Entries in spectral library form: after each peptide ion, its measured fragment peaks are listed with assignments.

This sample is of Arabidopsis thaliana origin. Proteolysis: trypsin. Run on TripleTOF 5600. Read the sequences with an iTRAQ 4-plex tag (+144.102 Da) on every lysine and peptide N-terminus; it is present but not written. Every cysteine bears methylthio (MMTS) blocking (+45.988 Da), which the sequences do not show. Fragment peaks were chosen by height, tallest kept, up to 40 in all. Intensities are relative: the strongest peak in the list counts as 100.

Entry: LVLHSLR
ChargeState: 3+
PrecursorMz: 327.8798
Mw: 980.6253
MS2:
110.067   100.00
112.087   5.14 = immonium R-NH3
128.102   4.11
145.103   28.07
158.087   9.53
173.123   23.87
175.112   18.91
201.119   3.23 = int(SL)
225.096   5.18 = int(HS)
230.191   13.92 = a1
247.641   4.53 = y4-H2O^2+
251.152   5.18
256.647   8.22 = y4^2+
258.187   34.47 = b1
271.165   3.18
271.180   3.26 = y2-NH3
288.190   4.61
288.202   5.31 = y2
288.216   3.18
290.206   5.24
310.185   3.60
313.205   3.03
321.875   20.88 = precursor-H2O^3+
356.267   4.48
357.219   3.27 = y3-H2O
357.256   41.93 = b2
358.205   4.91 = y3-NH3
375.230   79.93 = y3
375.267   3.22
385.212   4.81
442.348   9.11 = a3
470.343   34.76 = b3
494.276   6.77 = y4-H2O
512.284   19.66 = y4
512.309   8.55
607.395   8.55 = b4
625.384   4.86 = y5
657.333   3.03
657.486   4.11
694.427   3.64 = b5
Match probability: 98%

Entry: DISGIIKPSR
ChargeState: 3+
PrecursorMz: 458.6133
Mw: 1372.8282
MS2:
100.081   49.68
129.100   33.63
145.105   89.72
157.098   33.75
158.093   46.41 = y1-NH3
175.116   45.56 = y1
188.145   79.26
201.119   56.06
228.177   40.81
260.128   82.50
260.148   49.68
261.141   33.63
291.210   77.69
301.197   100.00
342.170   61.67
345.221   38.45 = a2
359.194   83.52
359.225   56.16
370.254   53.47
373.223   61.67 = b2
390.279   73.61
404.294   49.86
474.319   36.67
517.273   66.48 = b4
614.365   33.75 = y4-NH3
615.382   93.70
615.871   39.95
630.357   36.69 = b5
683.384   35.14
744.489   50.46 = y5
857.542   47.87
914.619   34.35
915.621   60.60
918.156   40.86
970.617   39.24
1001.615   50.46 = y8
1001.651   68.80
1015.636   38.26 = b7
1085.645   51.99
2295.690   40.86
Match probability: 98%

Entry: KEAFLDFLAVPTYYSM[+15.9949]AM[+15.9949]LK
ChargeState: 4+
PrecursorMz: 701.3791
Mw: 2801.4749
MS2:
120.077   21.09
136.067   20.16
136.076   12.20 = immonium Y
181.092   9.54
291.211   21.64 = y1
344.150   8.69
404.289   14.53
404.304   17.39 = y2
487.332   14.53
546.350   16.24 = b2
556.321   9.74
558.380   14.53 = y4-CH4SO
617.379   9.74
617.392   15.29 = b3
622.353   10.30
622.383   13.90 = y4
626.847   9.44
728.433   17.82
736.456   11.56
736.464   9.11 = a4
764.458   11.64 = b4
764.466   21.34
769.403   10.40 = y5
792.449   14.75 = y6-CH4SO
856.430   8.69 = y6
856.455   16.76
891.513   12.82
955.503   11.34 = y7-CH4SO
992.570   100.00 = b6
992.608   19.72
1139.641   49.98 = b7
1139.645   24.76
1252.733   37.87 = b8
1323.765   53.88 = b9
1380.675   12.55 = y10
1422.807   16.12
1422.822   15.16 = b10
1422.871   9.74
1423.874   11.80
2803.510   27.04
Match probability: 99%